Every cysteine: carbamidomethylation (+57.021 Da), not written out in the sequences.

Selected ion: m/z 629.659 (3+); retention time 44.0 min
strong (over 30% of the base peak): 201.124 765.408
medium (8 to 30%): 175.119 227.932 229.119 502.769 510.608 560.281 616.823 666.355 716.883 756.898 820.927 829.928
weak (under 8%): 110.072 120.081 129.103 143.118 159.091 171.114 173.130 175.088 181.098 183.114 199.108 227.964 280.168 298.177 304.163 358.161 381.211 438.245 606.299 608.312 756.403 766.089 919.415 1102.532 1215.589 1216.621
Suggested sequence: DLEPTVIDEIRNGPYR
Certainty: 99%
Mods: none; Elemental formula: C82H131N23O28; Calculated monoisotopic mass: 1885.9534 Da; Intensity explained: 85%; Bond coverage: 10 of 15; Precursor neutral mass: 1885.955 Da; Residues the ladder does not order: D1-L2, I10-R11, N12-Y15
Fragment ions:
171.114 → internal PT-28
175.119 → y1
181.098 → internal PT-18
199.108 → internal PT
201.124 → a2
229.119 → b2
280.168 → internal PTV-18
298.177 → internal PTV
358.161 → b3
438.245 → y7^2
502.769 → y8^2
510.608 → y13^3
560.281 → y9^2
606.299 → y5
608.312 → y10-17^2
616.823 → y10^2
666.355 → y11^2
716.883 → y12^2
756.403 → y13-18^2
756.898 → y13-17^2
765.408 → y13^2
820.927 → y14-18^2
829.928 → y14^2
1102.532 → y9-17

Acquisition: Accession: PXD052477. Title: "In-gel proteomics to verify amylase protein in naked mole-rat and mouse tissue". Species in the dataset: Mus musculus and Heterocephalus glaber. Experimental condition: extract: in-gel tryptic digest. Digested with trypsin. Peptides were fragmented with HCD and the spectra were recorded on Orbitrap Exploris 480.